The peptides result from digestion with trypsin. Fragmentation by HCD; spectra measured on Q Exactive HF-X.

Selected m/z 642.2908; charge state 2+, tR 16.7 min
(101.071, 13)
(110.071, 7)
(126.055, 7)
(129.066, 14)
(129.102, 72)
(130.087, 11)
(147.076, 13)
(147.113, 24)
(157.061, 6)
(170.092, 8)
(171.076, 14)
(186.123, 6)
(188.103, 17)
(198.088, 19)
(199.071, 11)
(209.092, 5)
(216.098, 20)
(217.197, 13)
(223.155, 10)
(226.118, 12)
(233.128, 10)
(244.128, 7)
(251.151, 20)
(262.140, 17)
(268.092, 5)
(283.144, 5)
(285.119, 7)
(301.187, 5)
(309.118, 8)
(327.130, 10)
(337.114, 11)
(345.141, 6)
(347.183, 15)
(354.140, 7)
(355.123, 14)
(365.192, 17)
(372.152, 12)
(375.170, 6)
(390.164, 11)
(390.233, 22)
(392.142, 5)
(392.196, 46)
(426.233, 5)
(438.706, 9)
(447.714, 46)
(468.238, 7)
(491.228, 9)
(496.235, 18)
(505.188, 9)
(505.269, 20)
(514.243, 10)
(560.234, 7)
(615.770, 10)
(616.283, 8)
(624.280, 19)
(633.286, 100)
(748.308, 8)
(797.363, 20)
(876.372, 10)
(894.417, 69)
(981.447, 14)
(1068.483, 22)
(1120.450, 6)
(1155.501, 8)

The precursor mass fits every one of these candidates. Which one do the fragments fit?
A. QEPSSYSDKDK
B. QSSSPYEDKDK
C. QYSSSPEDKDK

B = QSSSPYEDKDK.

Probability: 0.99
Peak labels: 147.113: y1, 262.140: y2, 390.233: y3, 505.269: y4, 797.363: y6, 894.417: y7, 447.714: y7++, 981.447: y8, 491.228: y8++, 1068.483: y9, 1155.501: y10, 216.098: b2, 390.164: b4, 129.102: y1-H2O, 130.087: y1-NH3, 244.128: y2-H2O, 616.283: y5-H2O, 438.706: y7-H2O++, 198.088: b2-H2O, 199.071: b2-NH3, 285.119: b3-H2O, 372.152: b4-H2O, 1120.450: b10-NH3, 560.234: b10-H2O++, 101.071: a1, 188.103: a2, 633.286: precursor-H2O++